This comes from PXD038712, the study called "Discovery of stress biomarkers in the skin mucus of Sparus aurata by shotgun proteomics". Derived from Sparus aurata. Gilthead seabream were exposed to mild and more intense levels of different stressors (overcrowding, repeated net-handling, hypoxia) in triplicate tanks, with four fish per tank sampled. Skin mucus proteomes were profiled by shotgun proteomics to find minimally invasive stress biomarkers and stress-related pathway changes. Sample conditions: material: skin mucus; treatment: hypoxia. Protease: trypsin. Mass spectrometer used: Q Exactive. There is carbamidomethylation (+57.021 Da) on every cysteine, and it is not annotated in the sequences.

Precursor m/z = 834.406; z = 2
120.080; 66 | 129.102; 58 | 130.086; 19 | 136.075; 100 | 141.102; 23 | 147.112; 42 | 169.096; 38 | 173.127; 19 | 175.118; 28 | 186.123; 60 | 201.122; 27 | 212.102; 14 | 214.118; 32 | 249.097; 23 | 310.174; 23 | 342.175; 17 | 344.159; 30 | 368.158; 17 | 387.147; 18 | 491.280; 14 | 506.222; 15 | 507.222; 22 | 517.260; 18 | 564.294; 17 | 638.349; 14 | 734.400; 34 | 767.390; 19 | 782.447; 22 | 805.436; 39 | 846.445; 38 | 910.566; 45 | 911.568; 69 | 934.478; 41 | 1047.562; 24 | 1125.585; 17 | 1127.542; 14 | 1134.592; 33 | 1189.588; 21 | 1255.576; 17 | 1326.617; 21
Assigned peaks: 147.112 (y1+) | 564.294 (y6+) | 734.400 (y8+) | 805.436 (y9+) | 934.478 (y10+) | 1047.562 (y11+) | 1134.592 (y12+) | 387.147 (b4+) | 130.086 (y1-NH3+) | 201.122 (y2-NH3+) | 129.102 (a2+) | 120.080 (imm. F)
Peptide matches: {"VGDDFSLEAGLSASTAK": "almost certain"}
Share of listed intensity explained: 35% | Cleavages seen: 8 of 16 | Protein: Calpastatin (cast, A0A671UB59) | Species: Sparus aurata